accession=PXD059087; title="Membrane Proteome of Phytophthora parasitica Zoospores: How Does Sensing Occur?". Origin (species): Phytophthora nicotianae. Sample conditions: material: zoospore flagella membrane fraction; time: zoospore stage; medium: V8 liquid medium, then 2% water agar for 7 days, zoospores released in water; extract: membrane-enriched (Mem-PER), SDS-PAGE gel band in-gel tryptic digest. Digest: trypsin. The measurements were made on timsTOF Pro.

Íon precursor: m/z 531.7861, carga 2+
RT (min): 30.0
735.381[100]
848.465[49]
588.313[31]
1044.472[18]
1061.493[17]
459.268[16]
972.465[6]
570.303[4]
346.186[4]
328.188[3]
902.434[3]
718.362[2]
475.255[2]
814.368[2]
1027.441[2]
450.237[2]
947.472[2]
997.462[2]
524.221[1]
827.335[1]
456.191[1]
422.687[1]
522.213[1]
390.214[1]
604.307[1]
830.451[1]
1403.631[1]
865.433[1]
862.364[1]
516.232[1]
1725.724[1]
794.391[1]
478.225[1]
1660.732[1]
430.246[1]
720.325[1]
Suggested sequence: DVIFELNGR
ID confidence: 99%
Modifications: none | Elemental formula: C47H75N13O15 | Calculated mass: 1061.5506 Da | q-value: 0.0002 | Order not shown by the fragments: D1-V2, N7-R9
Interpreted peaks: y(6) 735.381 | y(7) 848.465 | y(5) 588.313 | y(4) 459.268 | y(5)-H2O 570.303 | y(3) 346.186 | b(3) 328.188 | y(6)-NH3 718.362 | b(4) 475.255 | b(5) 604.307 | y(7)-H2O 830.451